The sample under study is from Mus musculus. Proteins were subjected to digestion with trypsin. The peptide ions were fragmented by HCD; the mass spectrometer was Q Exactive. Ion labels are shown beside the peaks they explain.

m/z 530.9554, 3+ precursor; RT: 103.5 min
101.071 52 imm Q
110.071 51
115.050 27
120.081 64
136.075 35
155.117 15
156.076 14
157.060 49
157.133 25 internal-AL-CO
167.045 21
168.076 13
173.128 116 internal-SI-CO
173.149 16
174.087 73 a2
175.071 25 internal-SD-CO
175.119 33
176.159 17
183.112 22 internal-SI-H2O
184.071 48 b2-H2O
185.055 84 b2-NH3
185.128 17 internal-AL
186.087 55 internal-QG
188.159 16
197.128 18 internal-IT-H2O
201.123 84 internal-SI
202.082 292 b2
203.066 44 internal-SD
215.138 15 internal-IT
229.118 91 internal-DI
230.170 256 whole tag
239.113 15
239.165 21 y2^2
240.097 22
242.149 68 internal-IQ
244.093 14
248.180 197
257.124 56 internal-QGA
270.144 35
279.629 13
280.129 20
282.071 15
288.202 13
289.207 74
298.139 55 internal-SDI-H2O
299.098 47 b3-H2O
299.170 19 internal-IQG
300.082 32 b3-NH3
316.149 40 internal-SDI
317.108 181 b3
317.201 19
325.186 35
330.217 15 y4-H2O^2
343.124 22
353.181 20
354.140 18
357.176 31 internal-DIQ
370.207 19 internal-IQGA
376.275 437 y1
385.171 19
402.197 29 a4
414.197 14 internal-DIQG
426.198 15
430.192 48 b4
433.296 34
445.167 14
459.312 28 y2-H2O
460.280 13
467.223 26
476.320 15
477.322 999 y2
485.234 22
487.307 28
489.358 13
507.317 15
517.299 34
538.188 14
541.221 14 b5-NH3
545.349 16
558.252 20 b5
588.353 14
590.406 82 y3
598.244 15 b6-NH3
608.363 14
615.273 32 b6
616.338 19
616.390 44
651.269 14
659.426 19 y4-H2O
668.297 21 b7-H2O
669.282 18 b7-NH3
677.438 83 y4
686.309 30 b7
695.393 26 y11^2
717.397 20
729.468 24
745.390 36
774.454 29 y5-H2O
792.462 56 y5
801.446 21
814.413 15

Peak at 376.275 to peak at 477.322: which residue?
That is a gap of 101.047, so it matches threonine (T) (residue mass 101.048).

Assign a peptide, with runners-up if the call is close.
NSDIQGALDSITK[TMT6plex]
Est. probability: 0.99

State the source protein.
Laminin subunit beta-1 (Lamb1, P02469), residues 1311 to 1323.